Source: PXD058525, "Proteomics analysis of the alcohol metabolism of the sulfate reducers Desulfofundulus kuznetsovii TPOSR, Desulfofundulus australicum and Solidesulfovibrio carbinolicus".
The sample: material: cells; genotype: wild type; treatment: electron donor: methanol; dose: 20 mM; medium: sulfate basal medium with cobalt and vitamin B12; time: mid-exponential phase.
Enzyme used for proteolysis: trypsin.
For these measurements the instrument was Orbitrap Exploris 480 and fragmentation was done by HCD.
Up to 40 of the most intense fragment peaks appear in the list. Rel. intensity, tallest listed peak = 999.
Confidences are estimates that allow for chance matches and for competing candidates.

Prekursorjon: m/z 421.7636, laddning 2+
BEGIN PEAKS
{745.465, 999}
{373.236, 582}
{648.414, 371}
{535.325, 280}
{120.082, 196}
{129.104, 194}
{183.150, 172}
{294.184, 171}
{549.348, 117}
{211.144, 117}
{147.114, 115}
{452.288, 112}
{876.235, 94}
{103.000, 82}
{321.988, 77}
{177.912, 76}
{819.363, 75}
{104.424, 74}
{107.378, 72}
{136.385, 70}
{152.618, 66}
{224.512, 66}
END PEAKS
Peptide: PPLLQFK, firm
Modifications: none | Calculated monoisotopic mass: 841.5062 Da | Precursor error: +7.7 ppm | Matched intensity: 82% | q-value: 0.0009 | From protein: 4Fe-4S dicluster domain-containing protein (C3Y92_00575, A0A4V0YQC4) | Location: 306-312 | Cleavage: one end was not made by the enzyme | Residues whose order the peaks leave open: L4-Q5
Peak assignments:
BEGIN PEAKS
{745.465, 999} "y(6)"
{373.236, 582} "y(6)^2"
{648.414, 371} "y(5)"
{535.325, 280} "y(4)"
{120.082, 196} "imm(F)"
{129.104, 194} "y(1)-H2O"
{183.150, 172} "int(PL-CO)"
{294.184, 171} "y(2)"
{549.348, 117} "b(5)"
{211.144, 117} "int(PL)"
{147.114, 115} "y(1)"
{452.288, 112} "int(PLLQ)"
{876.235, 94} "?"
{103.000, 82} "?"
{321.988, 77} "?"
{177.912, 76} "?"
{819.363, 75} "?"
{104.424, 74} "?"
{107.378, 72} "?"
{136.385, 70} "?"
{152.618, 66} "?"
{224.512, 66} "?"
END PEAKS